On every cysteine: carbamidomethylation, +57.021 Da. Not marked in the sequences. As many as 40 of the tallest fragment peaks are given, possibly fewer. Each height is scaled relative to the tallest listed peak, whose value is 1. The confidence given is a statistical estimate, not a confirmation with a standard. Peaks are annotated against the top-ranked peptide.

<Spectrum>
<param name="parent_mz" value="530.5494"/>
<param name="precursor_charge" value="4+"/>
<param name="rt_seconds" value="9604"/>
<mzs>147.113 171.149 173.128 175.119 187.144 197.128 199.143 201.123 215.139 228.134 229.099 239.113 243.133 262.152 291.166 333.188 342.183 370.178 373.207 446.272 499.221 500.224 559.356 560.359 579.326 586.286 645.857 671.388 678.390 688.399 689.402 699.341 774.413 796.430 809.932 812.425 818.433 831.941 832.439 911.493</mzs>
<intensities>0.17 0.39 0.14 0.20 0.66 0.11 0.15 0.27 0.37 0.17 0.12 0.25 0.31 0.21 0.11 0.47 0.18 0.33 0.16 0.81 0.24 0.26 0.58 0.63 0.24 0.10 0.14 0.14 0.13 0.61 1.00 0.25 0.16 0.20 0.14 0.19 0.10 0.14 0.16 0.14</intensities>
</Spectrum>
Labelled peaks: no ion series assigned
Peptide: unassigned

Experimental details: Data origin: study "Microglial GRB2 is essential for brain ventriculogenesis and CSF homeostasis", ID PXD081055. The sample comes from Mus musculus. Experimental condition: material: whole brain; genotype: wild type (Grb2 fl/fl control). The peptides come from proteins digested with trypsin. Spectra from Q Exactive Plus, fragmentation method HCD.